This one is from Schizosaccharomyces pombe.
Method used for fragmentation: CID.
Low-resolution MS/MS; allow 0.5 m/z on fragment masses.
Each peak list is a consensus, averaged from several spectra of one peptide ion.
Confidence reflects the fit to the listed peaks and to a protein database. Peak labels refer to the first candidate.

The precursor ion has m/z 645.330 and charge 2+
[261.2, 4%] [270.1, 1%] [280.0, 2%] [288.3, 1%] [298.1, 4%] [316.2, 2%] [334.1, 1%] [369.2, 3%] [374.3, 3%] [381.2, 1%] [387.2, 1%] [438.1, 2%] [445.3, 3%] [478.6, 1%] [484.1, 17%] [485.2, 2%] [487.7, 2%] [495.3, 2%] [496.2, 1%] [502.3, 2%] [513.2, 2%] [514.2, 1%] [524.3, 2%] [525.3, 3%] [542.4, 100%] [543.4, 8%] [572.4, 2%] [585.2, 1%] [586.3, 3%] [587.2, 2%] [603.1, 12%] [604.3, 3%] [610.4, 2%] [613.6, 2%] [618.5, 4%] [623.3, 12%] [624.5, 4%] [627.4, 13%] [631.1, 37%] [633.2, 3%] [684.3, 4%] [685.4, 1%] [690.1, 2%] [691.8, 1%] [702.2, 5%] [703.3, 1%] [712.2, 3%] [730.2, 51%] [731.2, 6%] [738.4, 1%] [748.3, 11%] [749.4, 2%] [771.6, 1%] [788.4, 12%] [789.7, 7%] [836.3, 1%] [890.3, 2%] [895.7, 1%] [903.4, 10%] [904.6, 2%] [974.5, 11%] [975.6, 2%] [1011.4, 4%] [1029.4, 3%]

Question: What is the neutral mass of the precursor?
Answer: 1288.645 Da, where the mass equals 2 times (m/z − 1.00728).

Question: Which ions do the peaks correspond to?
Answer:
ion	m/z
y2 +NK	261.2
y3 +L	374.3
y4 +A	445.3
y5 +P	542.4
y7 +FV	788.4
y8 +D	903.4
y9 +A	974.5
b6	748.3
b9 +PAL	1029.4
y5-H2O	524.3
y5-NH3	525.3
y6-H2O	623.3
b2-H2O	298.1
b3-H2O	369.2
b4-H2O	484.1
b5-H2O	631.1
b6-H2O	730.2
b9-H2O	1011.4
b4-H2O isotope	485.2
y5 isotope	543.4
b6-H2O isotope	731.2
b6 isotope	749.4
y8 isotope	904.6
y9 isotope	975.6

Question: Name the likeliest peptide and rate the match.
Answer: EWADFVPALNK (prob. 0.99)